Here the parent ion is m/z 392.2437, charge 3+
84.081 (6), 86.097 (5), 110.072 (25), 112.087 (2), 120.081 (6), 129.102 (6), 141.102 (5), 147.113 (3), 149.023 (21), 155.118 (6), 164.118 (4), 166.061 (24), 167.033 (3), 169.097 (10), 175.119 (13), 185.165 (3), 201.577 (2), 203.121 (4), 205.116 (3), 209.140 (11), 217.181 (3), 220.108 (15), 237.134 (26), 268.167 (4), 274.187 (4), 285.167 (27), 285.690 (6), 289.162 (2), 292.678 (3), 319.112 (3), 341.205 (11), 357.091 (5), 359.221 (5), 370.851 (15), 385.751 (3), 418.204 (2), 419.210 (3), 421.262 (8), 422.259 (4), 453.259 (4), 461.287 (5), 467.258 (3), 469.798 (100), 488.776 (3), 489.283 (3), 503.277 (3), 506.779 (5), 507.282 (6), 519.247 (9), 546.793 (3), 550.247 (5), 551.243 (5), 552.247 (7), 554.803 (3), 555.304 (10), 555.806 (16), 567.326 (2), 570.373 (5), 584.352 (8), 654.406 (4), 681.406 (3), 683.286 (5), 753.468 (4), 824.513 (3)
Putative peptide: VHPAVVIRQR
Confidence in the match: strong
Modifications: none
Elemental formula: C52H91N19O12
Matched intensity: 44%
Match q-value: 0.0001
Protein: Large ribosomal subunit protein uL14 (Rpl23, P62830)
Residues: 76-85
Protein's organism: Mus musculus
Measured neutral mass: 1173.709 Da
Residues the ladder does not order: P3-A4, V5-Q9
Annotated peaks: 175.12 y1, 385.75 y6(2+), 469.80 y8(2+), 359.22 y9(3+), 237.13 b2, 285.17 y2-H2O, 654.41 y5-NH3, 753.47 y6-NH3, 824.51 y7-NH3, 461.29 y8-NH3(2+), 209.14 a2, 268.17 internal PAV, 86.10 imm L/I, 110.07 imm H, 112.09 imm R-NH3

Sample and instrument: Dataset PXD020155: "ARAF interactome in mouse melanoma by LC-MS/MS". The sample comes from Mus musculus. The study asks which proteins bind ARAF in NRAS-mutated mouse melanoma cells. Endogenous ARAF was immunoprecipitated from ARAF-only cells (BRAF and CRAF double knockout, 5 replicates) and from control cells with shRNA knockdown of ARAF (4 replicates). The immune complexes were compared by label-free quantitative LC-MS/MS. Sample conditions: strain: NRAS-mutated mouse melanoma cells; material: cultured melanoma cells; medium: HAM F-12 with 10% fetal bovine serum; extract: anti-ARAF immunoprecipitation, on-bead tryptic digest. enzyme=trypsin. Spectra from Q Exactive HF-X, fragmentation method HCD.